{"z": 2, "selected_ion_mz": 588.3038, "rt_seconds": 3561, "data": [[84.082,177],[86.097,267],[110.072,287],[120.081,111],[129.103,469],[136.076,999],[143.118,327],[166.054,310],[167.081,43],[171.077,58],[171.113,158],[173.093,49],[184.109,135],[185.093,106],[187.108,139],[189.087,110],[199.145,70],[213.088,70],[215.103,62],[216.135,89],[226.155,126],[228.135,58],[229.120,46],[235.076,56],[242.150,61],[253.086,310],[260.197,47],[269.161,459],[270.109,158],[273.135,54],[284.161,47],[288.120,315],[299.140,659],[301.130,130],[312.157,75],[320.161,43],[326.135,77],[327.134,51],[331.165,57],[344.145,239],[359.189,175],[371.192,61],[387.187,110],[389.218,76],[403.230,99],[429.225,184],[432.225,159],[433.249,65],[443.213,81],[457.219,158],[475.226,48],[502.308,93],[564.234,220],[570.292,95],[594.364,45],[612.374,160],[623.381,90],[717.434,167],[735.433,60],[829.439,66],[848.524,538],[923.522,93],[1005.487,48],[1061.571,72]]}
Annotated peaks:
166.054,y1 +M(ox)
253.086,y2 +S
564.234,y5 +PDV
1005.487,y9
171.113,b2 +GL
242.150,b3 +A
371.192,b4 +E
612.374,b6 +KI
923.522,b9 +PDV
189.087,y2-CH4SO
235.076,y2-H2O
594.364,b6-H2O
143.118,a2
312.157,int. PDV
84.082,immonium K-NH3
86.097,immonium L/I
Plausible peptides:
1. GLAEKIPDVSM(ox) (confidence 0.99)
Modified residues: oxidation on M11
Precursor mass error: +2.3 ppm
Bond coverage: 6 of 10
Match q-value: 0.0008
Source protein: Dual specificity testis-specific protein kinase 2 (TESK2, Q96S53)
Residues: 199-209
Organism: Homo sapiens
Stretches of unproven order: G1-L2, K5-I6, P7-V9

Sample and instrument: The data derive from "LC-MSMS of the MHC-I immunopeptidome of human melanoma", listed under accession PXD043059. Source species: Homo sapiens. The sample: extract: MHC class I immunoprecipitated peptides. Enzyme: none (no digestion step). Instrument used: orbitrap.